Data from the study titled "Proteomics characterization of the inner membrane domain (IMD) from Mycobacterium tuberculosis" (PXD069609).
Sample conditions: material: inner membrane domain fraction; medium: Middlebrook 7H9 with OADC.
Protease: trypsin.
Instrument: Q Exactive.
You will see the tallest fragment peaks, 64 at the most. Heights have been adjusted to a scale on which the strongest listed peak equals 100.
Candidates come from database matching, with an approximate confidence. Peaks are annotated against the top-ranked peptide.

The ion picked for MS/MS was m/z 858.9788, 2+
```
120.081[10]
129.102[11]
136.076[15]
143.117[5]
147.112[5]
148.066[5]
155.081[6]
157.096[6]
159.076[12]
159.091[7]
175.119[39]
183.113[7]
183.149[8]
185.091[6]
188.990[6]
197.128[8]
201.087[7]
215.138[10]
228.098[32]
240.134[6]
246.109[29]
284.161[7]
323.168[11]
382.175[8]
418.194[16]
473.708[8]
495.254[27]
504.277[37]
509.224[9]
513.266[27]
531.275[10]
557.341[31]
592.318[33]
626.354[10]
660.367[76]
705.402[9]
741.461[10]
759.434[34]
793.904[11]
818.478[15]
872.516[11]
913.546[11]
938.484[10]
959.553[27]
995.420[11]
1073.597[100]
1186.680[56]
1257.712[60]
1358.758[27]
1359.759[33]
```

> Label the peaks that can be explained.
175.119 = y1 | 504.277 = y4 | 660.367 = y6 | 759.434 = y7 | 872.516 = y8 | 959.553 = y9 | 1073.597 = y10 | 1186.680 = y11 | 1257.712 = y12 | 1358.758 = y13 | 159.076 = b2 | 246.109 = b3 | 531.275 = b6 | 228.098 = b3-H2O | 513.266 = b6-H2O | 626.354 = b7-H2O | 129.102 = VG-CO internal | 157.096 = VG internal | 197.128 = LT-H2O internal | 215.138 = LT internal | 1359.759 = y13 isotope

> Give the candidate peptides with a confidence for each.
#1 TGSLTAINSLVGVLTDR [near certain]

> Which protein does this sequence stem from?
Carboxypeptidase Rv3627c (Rv3627c, O06380), residues 409 to 425.

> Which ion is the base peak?
The ion at m/z 1073.597 is y10, corresponding to the last 10 residues (NSLVGVLTDR), charge 1+.

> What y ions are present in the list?
y1, y4, y6, y7, y8, y9, y10, y11, y12 and y13.

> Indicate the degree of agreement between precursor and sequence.
The computed m/z is 858.9782; the error is therefore +0.7 ppm.